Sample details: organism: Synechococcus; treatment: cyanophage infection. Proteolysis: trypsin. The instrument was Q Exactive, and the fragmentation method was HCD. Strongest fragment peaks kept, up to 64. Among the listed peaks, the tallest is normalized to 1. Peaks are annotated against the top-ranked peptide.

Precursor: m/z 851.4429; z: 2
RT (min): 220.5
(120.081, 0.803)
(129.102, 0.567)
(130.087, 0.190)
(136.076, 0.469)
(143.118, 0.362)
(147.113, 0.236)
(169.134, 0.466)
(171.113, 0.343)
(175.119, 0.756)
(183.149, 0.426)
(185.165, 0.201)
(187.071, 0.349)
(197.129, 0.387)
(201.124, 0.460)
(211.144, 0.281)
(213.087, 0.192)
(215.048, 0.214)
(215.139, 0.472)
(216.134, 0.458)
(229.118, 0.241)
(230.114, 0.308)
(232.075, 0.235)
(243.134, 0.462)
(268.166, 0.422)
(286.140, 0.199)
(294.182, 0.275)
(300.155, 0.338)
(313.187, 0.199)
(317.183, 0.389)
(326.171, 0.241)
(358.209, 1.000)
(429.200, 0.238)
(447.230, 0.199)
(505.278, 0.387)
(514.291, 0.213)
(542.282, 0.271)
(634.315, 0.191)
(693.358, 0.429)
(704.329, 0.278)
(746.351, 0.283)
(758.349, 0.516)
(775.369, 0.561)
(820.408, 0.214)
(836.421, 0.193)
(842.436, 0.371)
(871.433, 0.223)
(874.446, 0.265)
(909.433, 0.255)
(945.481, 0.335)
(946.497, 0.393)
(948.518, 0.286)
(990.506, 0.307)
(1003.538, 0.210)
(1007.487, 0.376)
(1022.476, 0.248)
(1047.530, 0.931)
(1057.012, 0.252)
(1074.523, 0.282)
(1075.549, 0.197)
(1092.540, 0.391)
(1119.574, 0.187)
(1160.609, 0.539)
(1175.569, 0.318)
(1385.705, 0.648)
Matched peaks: no assignments
ID: no peptide assigned
Precursor neutral mass: 1700.871 Da